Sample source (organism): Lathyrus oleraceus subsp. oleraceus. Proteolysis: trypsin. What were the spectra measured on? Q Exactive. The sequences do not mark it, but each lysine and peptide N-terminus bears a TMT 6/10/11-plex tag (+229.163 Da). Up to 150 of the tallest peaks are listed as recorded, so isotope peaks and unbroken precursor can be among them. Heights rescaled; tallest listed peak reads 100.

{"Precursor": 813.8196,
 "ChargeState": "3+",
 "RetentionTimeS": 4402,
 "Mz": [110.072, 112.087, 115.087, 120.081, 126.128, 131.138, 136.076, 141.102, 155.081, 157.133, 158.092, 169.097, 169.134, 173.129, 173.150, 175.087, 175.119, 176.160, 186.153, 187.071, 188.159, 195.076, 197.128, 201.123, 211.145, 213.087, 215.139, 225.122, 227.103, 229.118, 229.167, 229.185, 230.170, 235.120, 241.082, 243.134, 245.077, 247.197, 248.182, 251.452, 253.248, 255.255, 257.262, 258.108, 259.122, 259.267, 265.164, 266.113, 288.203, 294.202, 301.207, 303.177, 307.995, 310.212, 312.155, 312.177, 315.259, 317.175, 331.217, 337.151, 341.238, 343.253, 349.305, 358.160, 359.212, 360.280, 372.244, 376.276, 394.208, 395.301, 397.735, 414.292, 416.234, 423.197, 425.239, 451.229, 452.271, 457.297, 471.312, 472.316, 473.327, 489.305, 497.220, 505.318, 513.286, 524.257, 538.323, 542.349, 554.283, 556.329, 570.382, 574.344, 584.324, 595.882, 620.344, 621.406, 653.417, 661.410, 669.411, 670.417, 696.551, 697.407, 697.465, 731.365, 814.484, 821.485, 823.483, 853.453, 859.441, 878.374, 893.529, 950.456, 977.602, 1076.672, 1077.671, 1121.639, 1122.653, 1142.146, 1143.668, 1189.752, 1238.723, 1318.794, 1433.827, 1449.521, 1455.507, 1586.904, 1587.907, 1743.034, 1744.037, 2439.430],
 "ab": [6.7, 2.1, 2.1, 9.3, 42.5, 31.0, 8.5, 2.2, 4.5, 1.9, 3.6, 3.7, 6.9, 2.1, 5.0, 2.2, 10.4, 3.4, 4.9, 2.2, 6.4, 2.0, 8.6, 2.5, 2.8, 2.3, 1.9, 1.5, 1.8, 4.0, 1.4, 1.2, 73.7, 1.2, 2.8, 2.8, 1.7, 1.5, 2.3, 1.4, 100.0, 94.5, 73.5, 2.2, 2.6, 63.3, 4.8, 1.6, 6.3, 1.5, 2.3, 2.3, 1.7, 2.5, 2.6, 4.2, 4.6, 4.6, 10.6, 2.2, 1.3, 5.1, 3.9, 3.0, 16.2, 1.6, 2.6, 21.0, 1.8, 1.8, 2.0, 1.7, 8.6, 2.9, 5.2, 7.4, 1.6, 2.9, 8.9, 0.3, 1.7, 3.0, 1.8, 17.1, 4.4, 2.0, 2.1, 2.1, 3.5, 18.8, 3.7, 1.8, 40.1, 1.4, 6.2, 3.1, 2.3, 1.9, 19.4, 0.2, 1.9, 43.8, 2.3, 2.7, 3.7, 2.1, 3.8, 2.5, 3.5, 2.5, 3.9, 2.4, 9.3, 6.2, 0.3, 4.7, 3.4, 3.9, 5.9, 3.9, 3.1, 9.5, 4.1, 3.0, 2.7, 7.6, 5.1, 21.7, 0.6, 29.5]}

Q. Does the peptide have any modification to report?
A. None.

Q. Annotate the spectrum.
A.
ion	m/z
y1	376.276
y2	505.318
y3	620.344
y4	977.602
y4++	489.305
y5	1076.672
y6	1189.752
y7	1318.794
y8	1433.827
y11	1743.034
b1	359.212
b2	416.234
b3	513.286
b4	584.324
b5	697.407
b7	893.529
b9	1121.639
a1	331.217
a4	556.329
a5	669.411
precursor	2439.430
internal LPV	310.212
internal LDE	358.160
internal PVLD	425.239
internal PVLDE	554.283
intact tag	230.170
tag reporter	126.128
tag reporter	131.138
a5 isotope	670.417
y5 isotope	1077.671
b9 isotope	1122.653
y11 isotope	1744.037

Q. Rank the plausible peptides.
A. EGPALPVLDELVKDEK
Match probability: 0.99

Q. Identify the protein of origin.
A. caffeoyl-CoA O-methyltransferase (KIW84_073245, A0A9D4VQD5, Pisum sativum), residues 137 to 152.

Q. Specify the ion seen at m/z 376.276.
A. That's y1 at m/z 376.276, in other words the last residue (K), charge 1+.

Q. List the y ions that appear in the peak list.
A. y1, y2, y3, y4, y5, y6, y7, y8 and y11.

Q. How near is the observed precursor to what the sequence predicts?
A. The error is +5.3 ppm relative to the theoretical m/z of 813.8153.